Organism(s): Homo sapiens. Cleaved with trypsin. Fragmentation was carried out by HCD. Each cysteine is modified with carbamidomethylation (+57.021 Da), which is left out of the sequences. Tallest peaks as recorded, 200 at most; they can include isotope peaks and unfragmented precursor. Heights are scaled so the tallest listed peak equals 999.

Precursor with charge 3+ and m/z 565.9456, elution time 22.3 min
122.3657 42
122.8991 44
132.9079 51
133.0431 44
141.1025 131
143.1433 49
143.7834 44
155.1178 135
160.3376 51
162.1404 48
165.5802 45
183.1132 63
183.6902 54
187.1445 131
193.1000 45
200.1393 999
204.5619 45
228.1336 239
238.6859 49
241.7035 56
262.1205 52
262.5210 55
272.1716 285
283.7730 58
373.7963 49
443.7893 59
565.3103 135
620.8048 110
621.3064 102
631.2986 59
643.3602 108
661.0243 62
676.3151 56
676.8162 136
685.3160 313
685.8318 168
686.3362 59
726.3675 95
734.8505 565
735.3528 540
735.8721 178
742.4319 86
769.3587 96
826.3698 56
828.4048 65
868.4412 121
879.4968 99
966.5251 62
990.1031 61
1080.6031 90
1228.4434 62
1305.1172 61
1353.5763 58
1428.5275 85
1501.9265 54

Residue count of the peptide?
13 amino acid residues.

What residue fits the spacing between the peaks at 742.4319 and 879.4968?
A difference of 137.0649 is observed; it matches histidine (H), residue mass 137.0589.

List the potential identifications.
- NIVECNSHVK(gg)EPR: almost certain

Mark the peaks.
133.0431 [C(cam) immonium]; 200.1393 [a_2]; 228.1336 [b_2]; 272.1716 [y_2]; 620.8048 [y_9^2+]; 621.3064 [y_9^2+ isotope]; 643.3602 [y_4]; 676.3151 [y_10-H2O^2+]; 676.8162 [y_10-NH3^2+]; 685.3160 [y_10^2+]; 726.3675 [y_11-NH3^2+]; 734.8505 [y_11^2+]; 735.3528 [y_11^2+ isotope]; 742.4319 [y_5]; 879.4968 [y_6]; 966.5251 [y_7]; 1080.6031 [y_8]

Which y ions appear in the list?
y2, y4, y5, y6, y7, y8, y9, y10 and y11.